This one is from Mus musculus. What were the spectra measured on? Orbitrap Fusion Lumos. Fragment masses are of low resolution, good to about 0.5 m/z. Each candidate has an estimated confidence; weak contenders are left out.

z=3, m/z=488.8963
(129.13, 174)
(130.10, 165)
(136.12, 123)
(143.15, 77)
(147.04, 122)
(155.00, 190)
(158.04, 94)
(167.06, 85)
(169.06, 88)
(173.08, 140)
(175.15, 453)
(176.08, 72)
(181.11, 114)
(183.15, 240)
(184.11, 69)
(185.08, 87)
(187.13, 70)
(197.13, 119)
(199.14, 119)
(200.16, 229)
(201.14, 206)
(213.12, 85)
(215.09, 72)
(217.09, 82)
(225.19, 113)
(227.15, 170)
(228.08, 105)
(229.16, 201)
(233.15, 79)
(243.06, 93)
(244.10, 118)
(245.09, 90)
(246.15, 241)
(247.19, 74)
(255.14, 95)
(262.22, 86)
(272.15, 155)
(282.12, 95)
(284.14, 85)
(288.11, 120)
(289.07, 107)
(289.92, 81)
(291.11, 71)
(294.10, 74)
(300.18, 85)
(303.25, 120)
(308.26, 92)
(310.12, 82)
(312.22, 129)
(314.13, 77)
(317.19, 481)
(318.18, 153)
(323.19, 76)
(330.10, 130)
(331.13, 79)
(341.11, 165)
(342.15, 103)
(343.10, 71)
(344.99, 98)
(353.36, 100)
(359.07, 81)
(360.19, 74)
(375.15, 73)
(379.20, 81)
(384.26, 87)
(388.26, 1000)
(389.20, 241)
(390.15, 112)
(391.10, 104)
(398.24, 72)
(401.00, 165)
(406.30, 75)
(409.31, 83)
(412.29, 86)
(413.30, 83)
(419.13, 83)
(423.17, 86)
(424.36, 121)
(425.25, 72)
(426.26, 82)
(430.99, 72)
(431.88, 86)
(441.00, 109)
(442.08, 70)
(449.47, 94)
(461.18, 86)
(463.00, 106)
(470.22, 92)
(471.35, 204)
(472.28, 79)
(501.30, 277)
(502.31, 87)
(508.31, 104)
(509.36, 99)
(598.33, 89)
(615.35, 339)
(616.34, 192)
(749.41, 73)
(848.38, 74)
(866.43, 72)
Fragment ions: y1 +R = 175.15 | y2 +A = 246.15 | y3 +A = 317.19 | y4 +A = 388.26 | y5 +I = 501.30 | y6 +N = 615.35 | y6(2+) = 308.26 | b3 +EAE = 330.10 | y2-NH3 = 229.16 | b8-H3PO4 = 866.43 | a2 = 173.08 | y4 isotope = 389.20 | y5 isotope = 502.31
Best candidate: EAELT[Phospho]PENIAAAR [high, 99%]
Mods: phosphorylation on T5; Formula: C58H98N17O25P; Theoretical neutral mass: 1463.6657 Da; Precursor error: +0.9 ppm; Explained intensity: 29%; Protein match: Microtubule-associated protein 1A (Map1a, Q9QYR6); Protein positions: 629-641; Species: Mus musculus